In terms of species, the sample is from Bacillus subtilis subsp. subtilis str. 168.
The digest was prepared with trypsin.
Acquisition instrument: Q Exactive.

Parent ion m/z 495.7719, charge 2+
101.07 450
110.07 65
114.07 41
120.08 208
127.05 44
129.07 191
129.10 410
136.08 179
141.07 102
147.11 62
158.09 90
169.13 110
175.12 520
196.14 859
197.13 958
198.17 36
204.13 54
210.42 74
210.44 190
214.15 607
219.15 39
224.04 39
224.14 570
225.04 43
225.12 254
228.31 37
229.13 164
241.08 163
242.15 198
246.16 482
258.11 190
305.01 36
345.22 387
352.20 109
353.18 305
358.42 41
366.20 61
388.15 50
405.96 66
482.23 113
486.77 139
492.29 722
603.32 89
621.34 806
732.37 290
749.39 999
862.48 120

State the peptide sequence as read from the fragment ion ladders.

The precursor m/z of 495.7719 at charge 2+ translates to a neutral mass of 989.529 Da.

The y ions, taken from the C-terminus, build up from water plus a proton (19.018):
y1 175.12: +156.10 = R
y2 246.16: +71.04 = A
y3 345.22: +99.06 = V
y4 492.29: +147.07 = F
y5 621.34: +129.05 = E
y6 749.39: +128.05 = Q
y7 862.48: +113.09 = L/I
Going from the last y ion to the whole peptide (MH+): 128.06 = Q

The match is QLQEFVAR (calculated mass 989.529 Da). The masses do not tell L from I, so that choice is not read from the ladders.

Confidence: very high
Identified fragments:
175.12: y1
246.16: y2
345.22: y3
492.29: y4
621.34: y5
749.39: y6
862.48: y7
242.15: b2
158.09: y1-NH3
229.13: y2-NH3
603.32: y5-H2O
732.37: y6-NH3
366.20: y6-H2O++
224.14: b2-H2O
225.12: b2-NH3
352.20: b3-H2O
353.18: b3-NH3
482.23: b4-NH3
101.07: a1
214.15: a2
486.77: parent-H2O++
258.11: internal QE
120.08: imm F